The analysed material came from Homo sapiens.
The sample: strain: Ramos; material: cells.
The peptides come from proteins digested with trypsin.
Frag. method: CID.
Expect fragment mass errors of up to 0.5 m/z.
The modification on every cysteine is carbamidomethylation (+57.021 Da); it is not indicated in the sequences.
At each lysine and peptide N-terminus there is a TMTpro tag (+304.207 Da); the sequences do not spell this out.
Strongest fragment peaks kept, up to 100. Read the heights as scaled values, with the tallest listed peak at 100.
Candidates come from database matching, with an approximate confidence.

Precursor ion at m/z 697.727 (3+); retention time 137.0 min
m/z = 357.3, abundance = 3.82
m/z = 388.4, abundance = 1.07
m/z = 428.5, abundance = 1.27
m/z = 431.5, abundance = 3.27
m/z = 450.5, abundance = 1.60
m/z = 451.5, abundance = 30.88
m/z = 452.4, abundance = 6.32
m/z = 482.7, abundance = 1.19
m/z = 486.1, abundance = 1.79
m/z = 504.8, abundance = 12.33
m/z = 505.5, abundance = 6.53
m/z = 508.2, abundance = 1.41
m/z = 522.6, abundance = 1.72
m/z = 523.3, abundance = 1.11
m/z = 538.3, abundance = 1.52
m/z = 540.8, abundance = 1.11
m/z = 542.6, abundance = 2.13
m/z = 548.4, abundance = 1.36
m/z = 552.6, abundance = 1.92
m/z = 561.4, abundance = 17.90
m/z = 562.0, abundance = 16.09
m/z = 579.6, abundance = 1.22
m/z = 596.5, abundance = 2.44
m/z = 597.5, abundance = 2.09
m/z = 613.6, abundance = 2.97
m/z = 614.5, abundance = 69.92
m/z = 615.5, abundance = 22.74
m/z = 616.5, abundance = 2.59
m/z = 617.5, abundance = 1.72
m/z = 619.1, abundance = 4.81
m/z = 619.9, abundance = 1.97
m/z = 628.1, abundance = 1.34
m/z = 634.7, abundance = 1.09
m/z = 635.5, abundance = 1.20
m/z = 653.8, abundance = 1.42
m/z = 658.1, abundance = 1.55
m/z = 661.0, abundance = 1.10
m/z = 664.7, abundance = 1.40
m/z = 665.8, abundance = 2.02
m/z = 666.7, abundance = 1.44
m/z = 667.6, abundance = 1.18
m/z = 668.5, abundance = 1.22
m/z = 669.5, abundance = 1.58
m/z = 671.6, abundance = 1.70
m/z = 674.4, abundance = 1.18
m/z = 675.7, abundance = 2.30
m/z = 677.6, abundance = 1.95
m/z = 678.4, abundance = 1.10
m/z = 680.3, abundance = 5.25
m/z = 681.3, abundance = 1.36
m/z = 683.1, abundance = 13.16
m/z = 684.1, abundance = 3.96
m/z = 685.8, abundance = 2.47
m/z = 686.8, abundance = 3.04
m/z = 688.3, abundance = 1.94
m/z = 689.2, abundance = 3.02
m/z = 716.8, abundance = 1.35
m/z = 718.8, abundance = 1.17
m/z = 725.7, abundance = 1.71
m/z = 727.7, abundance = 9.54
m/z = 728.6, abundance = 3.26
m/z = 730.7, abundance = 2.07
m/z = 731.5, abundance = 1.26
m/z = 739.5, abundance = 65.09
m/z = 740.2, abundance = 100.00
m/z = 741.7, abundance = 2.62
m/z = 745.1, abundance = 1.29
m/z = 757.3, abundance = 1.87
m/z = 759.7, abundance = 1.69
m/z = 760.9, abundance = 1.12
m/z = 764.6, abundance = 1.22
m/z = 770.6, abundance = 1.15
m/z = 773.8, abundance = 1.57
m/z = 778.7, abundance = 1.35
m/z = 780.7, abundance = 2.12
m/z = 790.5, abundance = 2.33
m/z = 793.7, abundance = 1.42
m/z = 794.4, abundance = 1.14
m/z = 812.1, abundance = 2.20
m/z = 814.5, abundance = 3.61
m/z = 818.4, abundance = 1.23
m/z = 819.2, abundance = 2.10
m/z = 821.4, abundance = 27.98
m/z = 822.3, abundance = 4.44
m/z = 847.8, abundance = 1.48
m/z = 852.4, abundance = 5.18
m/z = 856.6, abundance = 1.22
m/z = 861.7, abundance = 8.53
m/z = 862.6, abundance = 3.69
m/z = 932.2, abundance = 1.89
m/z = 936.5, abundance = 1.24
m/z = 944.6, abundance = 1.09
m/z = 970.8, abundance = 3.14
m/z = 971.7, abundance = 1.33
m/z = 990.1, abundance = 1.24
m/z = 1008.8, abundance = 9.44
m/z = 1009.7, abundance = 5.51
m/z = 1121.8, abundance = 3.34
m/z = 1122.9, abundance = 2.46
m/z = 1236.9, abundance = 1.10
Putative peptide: EQLDAFIDQLYK (0.99)
Mods: only the fixed ones
Chemical formula: C84[13C]14H153N17[15N]4O28
Monoisotopic mass: 2090.1545 Da
Intensity explained: 57%
Cleavages seen: 9 of 11
Precursor neutral mass: 2090.159 Da
Order not fixed by the main ion series: E1-L3
Peak labels:
y1: 451.5
y1 isotope: 452.4
b6 2+: 504.8
y6 2+: 542.6
b7 2+: 561.4
y2-H2O: 596.5
y2: 614.5
y2 isotope: 615.5
b8 2+: 619.1
b3: 675.7
b9 2+: 683.1
y3: 727.7
y3 isotope: 728.6
b10-H2O 2+: 730.7
b10 2+: 739.5
b4: 790.5
b11-H2O 2+: 812.1
b11 2+: 821.4
b5: 861.7
b5 isotope: 862.6
y5: 970.8
y5 isotope: 971.7
b6: 1008.8
b6 isotope: 1009.7
b7: 1121.8
b7 isotope: 1122.9